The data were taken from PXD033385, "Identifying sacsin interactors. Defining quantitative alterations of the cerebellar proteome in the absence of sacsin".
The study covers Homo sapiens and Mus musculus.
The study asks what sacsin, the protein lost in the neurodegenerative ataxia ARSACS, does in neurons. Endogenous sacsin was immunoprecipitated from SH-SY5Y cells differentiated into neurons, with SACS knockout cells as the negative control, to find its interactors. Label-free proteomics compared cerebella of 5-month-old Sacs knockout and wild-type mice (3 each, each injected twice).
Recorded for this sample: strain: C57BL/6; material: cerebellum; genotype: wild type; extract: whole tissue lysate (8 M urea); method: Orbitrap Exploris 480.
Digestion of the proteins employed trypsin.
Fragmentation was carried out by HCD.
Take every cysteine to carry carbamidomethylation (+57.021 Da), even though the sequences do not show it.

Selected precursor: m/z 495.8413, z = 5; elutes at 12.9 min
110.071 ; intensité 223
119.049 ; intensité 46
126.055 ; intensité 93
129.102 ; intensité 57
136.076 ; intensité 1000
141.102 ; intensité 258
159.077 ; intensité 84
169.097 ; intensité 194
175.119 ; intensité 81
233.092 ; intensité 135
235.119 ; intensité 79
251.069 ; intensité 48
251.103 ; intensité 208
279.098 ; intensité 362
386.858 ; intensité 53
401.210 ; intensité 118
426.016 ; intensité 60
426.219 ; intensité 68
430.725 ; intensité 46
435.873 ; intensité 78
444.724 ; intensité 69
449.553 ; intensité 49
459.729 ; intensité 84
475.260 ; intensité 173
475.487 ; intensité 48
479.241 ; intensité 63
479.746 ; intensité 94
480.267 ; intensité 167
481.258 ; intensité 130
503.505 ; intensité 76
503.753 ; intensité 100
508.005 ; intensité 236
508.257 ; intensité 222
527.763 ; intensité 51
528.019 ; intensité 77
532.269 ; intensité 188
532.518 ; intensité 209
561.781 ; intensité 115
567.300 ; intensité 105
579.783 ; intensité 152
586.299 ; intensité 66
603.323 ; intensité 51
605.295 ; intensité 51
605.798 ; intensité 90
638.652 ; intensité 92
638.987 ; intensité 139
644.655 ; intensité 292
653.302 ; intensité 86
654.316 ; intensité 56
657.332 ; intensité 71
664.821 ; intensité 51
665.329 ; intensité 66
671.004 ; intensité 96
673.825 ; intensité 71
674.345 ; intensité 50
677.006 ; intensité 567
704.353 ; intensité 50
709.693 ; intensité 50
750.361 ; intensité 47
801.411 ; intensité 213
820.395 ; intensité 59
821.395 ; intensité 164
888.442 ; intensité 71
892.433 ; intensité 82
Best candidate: YDAPPPTLHHHSPHSPHSPHAR
Match confidence: 0.99
Modified residues: none
Chemical formula: C110H155N37O30
Calculated monoisotopic mass: 2474.1741 Da
Matched intensity: 54%
From protein: SH3 and multiple ankyrin repeat domains protein 1 (Shank1, D3YZU1)
Taxon: Mus musculus
Order not fixed by the main ion series: Y1-D2, P6-H10, P13-H14, P19-A21
Assigned peaks: y1 (175.119) | y4 (480.267) | y5 (567.300) | y6 (704.353) | y7 (801.411) | y7 2+ (401.210) | y8 (888.442) | y8 2+ (444.724) | y10 2+ (561.781) | y11 2+ (605.295) | y12 2+ (673.825) | y12 3+ (449.553) | y17 3+ (644.655) | y18 3+ (677.006) | y19 5+ (426.016) | b2 (279.098) | y12-H2O 2+ (664.821) | a2 (251.103) | internal AP-CO (141.102) | internal AP (169.097) | internal PH (235.119) | immonium H (110.071) | immonium Y (136.076) | y19 5+ isotope (426.219)